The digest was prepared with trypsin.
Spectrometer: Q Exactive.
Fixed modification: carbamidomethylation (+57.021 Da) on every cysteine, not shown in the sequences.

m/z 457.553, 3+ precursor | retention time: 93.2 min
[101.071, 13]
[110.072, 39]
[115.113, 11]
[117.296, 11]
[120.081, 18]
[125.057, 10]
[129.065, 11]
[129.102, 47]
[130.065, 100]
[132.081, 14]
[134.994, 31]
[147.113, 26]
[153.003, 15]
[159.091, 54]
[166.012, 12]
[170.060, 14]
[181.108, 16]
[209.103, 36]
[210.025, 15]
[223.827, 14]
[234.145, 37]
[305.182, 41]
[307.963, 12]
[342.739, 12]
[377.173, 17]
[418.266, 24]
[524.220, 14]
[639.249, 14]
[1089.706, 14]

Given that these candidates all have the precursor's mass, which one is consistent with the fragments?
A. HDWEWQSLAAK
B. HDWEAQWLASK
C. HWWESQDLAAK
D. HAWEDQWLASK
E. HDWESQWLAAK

Answer D: HAWEDQWLASK. Matches among the b and y ions: 1 for A, 5 for B, 1 for C, 7 for D and 1 for E.

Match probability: 0.99
Assigned peaks:
immonium W: 159.091
y1-H2O: 129.102
y3: 305.182
immonium H: 110.072
y2: 234.145
b2: 209.103
y1: 147.113
y4: 418.266
b3-H2O: 377.173
a2: 181.108
b5: 639.249
b4: 524.220
immonium Q: 101.071